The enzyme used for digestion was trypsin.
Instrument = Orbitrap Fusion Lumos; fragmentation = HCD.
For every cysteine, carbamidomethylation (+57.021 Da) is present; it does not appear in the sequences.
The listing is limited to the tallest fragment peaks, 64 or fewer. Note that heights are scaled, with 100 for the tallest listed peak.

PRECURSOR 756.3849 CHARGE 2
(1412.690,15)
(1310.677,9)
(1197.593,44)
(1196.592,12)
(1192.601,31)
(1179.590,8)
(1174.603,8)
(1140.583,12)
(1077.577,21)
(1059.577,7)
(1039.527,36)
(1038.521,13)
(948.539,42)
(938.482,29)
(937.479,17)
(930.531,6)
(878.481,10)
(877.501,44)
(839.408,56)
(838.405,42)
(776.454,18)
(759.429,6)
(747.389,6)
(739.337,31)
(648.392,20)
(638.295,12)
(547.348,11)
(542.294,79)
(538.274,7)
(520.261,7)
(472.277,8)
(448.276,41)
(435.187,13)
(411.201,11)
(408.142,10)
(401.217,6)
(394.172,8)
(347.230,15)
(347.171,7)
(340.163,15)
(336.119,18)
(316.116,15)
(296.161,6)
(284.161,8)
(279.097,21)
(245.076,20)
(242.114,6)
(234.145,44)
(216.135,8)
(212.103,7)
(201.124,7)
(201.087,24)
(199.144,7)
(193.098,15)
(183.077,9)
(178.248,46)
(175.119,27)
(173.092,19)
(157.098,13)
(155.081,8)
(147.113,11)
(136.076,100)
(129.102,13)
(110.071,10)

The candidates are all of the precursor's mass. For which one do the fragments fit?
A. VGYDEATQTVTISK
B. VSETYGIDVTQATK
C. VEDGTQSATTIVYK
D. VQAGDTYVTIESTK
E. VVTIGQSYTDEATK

Pick A, VGYDEATQTVTISK.

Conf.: 99%
Identified fragments: 136.076 Imm-Y; 877.501 y8; 234.145 y2; 948.539 y9; 448.276 y4; 1192.601 y11; 1077.577 y10; 648.392 y6; 336.119 GYD internal; 776.454 y7; 316.116 DEA internal; 1412.690 y13; 347.230 y3; 435.187 b4; 129.102 a2; 157.098 b2; 547.348 y5; 147.113 y1; 408.142 YDE internal; 216.135 y2-H2O; 1174.603 y11-H2O; 1059.577 y10-H2O; 930.531 y9-H2O; 759.429 y7-NH3